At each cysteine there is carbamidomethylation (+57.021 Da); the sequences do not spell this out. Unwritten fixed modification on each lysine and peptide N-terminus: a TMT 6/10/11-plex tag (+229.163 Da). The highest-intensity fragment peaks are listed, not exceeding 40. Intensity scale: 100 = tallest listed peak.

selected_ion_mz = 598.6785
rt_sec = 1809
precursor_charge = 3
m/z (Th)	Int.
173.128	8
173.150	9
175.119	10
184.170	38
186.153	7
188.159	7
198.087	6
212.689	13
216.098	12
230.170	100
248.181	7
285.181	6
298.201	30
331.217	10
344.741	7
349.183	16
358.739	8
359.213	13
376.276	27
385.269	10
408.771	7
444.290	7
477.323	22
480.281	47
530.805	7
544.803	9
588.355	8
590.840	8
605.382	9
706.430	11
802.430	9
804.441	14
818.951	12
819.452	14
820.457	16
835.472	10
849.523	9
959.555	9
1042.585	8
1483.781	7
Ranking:
  EKQDETQTK 0.99
Chemical formula: C68[13C]12H135N16[15N]3O26; Monoisotopic mass: 1793.0139 Da; Intensity explained: 48%; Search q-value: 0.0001; Protein: Catenin alpha-1 (Ctnna1, P26231); Location: 873-881; Protein's organism: Mus musculus; Measured neutral mass: 1793.014 Da; Residues whose order the peaks leave open: Q3-D4
What each peak is: 230.170 (intact tag) | 331.217 (a1) | 358.739 (b2++) | 359.213 (b1) | 376.276 (y1) | 477.323 (y2) | 480.281 (b4++) | 544.803 (b5++) | 588.355 (y3-NH3) | 605.382 (y3) | 706.430 (y4) | 835.472 (y5) | 959.555 (b4)

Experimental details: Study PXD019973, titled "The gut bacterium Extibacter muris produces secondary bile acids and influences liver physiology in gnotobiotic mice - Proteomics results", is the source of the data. The sample derives from Mus musculus. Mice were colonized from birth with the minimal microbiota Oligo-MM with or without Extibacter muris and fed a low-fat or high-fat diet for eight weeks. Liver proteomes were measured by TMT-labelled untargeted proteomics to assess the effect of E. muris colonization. Sample conditions: material: liver. Digestion protease: trypsin. The instrument was Q Exactive HF.